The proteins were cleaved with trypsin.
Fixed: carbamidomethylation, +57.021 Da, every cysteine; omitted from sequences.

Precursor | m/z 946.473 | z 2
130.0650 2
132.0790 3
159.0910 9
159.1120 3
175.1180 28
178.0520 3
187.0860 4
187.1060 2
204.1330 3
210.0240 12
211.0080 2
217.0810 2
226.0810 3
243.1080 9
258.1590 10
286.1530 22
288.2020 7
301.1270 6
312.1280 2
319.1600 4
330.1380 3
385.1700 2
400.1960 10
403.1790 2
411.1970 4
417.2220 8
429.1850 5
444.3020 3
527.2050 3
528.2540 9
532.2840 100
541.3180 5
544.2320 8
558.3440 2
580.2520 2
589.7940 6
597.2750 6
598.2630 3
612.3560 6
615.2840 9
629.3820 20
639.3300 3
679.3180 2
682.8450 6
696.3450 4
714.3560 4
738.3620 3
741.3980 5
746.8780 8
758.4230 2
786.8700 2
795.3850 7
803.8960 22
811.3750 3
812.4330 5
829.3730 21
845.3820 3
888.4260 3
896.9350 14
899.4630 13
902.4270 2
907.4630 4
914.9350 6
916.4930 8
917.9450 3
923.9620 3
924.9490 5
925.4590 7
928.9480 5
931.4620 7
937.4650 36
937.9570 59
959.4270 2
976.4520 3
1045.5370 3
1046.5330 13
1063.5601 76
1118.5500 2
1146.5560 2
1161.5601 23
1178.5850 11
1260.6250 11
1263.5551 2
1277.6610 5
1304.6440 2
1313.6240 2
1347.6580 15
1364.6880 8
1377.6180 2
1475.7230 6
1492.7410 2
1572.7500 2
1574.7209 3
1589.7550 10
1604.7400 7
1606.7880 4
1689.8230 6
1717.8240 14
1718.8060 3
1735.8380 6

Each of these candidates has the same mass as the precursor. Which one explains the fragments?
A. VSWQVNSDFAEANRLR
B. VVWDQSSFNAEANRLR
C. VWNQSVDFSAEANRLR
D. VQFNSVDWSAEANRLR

It's C: VWNQSVDFSAEANRLR.

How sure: 0.99
Matched peaks: 175.1180 y1+, 288.2020 y2+, 444.3020 y3+, 558.3440 y4+, 629.3820 y5+, 758.4230 y6+, 916.4930 y8+, 1063.5601 y9+, 532.2840 y9++, 1178.5850 y10+, 589.7940 y10++, 1277.6610 y11+, 639.3300 y11++, 1364.6880 y12+, 682.8450 y12++, 1492.7410 y13+, 746.8780 y13++, 1606.7880 y14+, 803.8960 y14++, 896.9350 y15++, 286.1530 b2+, 400.1960 b3+, 528.2540 b4+, 615.2840 b5+, 714.3560 b6+, 829.3730 b7+, 976.4520 b8+, 1263.5551 b11+, 1604.7400 b14+, 1717.8240 b15+, 541.3180 y4-NH3+, 612.3560 y5-NH3+, 741.3980 y6-NH3+, 812.4330 y7-NH3+, 899.4630 y8-NH3+, 1046.5330 y9-NH3+, 1161.5601 y10-NH3+, 1260.6250 y11-NH3+, 1347.6580 y12-NH3+, 1475.7230 y13-NH3+, 738.3620 y13-NH3++, 1589.7550 y14-NH3+, 795.3850 y14-NH3++, 888.4260 y15-NH3++, 597.2750 b5-H2O+, 598.2630 b5-NH3+, 696.3450 b6-H2O+, 811.3750 b7-H2O+, 959.4270 b8-NH3+, 258.1590 a2+, 1689.8230 a15+, 937.4650 parent-H2O++, 937.9570 parent-NH3++, 159.1120 int. SV-CO, 187.1060 int. SV, 243.1080 int. NQ, 301.1270 int. WN, 312.1280 int. NQS-H2O, 330.1380 int. NQS, 429.1850 int. WNQ, 159.0910 immonium W